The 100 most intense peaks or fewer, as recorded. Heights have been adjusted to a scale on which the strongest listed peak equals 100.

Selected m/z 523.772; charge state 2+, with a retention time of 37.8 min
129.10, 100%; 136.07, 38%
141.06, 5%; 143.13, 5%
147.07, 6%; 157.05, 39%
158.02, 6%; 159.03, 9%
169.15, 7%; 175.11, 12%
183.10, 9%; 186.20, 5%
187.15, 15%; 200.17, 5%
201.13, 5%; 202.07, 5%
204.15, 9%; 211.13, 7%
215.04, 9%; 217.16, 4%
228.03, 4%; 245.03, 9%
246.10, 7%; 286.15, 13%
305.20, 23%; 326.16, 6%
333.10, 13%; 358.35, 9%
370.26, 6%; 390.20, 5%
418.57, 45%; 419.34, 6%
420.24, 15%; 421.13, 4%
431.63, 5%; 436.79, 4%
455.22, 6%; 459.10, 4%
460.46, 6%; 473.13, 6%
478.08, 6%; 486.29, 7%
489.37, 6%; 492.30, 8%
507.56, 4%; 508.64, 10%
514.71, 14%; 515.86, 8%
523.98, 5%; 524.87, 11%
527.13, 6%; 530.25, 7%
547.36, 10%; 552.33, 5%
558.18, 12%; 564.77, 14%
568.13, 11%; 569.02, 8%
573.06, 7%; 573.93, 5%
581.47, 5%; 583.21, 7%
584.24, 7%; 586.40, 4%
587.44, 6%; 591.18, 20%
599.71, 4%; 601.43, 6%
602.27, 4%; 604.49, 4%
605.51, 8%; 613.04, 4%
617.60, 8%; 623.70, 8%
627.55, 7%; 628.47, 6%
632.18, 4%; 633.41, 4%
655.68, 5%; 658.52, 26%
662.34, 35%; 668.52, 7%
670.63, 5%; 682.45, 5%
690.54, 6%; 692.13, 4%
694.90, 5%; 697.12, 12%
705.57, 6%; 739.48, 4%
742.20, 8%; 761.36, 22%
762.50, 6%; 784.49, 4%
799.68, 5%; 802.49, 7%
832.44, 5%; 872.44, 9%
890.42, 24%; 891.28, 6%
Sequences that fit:
1) GVEVDEITGK: near certain, 99%
Modified residues: none
Chemical formula: C44H75N11O18
Intensity explained: 34%
Bond coverage: 7 of 9
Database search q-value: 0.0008
Measured neutral mass: 1045.529 Da
Identified fragments: 129.10: a2 | 147.07: y1 | 157.05: b2 | 187.15: y2-NH3 | 204.15: y2 | 286.15: b3 | 305.20: y3 | 514.71: prec-H2O++ | 530.25: y5-NH3 | 547.36: y5 | 662.34: y6 | 761.36: y7 | 762.50: y7 13C | 872.44: y8-H2O or a9 | 890.42: y8 | 891.28: y8 13C

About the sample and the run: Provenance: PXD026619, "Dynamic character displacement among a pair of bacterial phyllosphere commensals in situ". Organisms in this study: Rhizobium sp. Leaf68 and Sphingomonas sp. Leaf257. Two leaf commensal bacteria, Sphingomonas Leaf257 and Rhizobium Leaf68, were recovered from Arabidopsis phyllosphere after mono- or co-colonization and their proteomes compared. Growth on agar served as a reference to in planta conditions. The aim was to test whether co-occurrence shifts proteome allocation. Protein cleavage by trypsin. MS/MS on Orbitrap Fusion, fragmentation by HCD. The fragment scans are low resolution (about ±0.5 m/z).